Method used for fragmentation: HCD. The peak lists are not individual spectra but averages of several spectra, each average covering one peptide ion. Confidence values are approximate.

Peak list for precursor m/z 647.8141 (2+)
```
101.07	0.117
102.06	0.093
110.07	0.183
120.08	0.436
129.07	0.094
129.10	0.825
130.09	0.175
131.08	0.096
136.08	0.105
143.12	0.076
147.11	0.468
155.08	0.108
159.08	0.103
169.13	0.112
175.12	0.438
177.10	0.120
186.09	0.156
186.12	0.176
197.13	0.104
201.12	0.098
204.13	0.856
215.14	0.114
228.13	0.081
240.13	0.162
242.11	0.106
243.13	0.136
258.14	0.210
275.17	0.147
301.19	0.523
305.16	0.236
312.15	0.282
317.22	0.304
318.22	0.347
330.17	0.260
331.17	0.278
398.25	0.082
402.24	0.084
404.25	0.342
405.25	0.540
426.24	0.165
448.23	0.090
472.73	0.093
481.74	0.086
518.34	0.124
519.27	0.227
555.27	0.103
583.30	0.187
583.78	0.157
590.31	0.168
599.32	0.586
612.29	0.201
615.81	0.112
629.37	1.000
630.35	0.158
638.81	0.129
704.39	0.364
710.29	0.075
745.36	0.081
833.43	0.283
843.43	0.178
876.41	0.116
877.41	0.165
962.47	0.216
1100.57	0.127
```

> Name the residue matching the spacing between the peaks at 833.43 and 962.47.
The residue mass of glutamate (E) is 129.04, which matches the gap of 129.04.

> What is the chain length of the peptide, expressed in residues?
12 residues long.

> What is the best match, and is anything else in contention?
AGGFEEGKAC[Carbamidomethyl]LR (firm, 99%)

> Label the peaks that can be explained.
y1 175.12 | y3 448.23 | y4 519.27 | y6 704.39 | y7 833.43 | y8 962.47 | y8++ 481.74 | y9++ 555.27 | y10++ 583.78 | y11++ 612.29 | b2 129.07 | b3 186.09 | y8-H2O++ 472.73 | a2 101.07 | prec-H2O++ 638.81 | E immonium 102.06 | F immonium 120.08

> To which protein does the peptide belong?
Glutamine--tRNA ligase (glnS, P00962), residues 163 to 174.

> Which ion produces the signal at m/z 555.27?
mz=555.27; ion=y9++; description=the last 9 residues (FEEGKACLR), charge 2+

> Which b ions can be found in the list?
b2 and b3.

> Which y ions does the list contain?
y1, y3, y4, y6, y7, y8, y9, y10 and y11.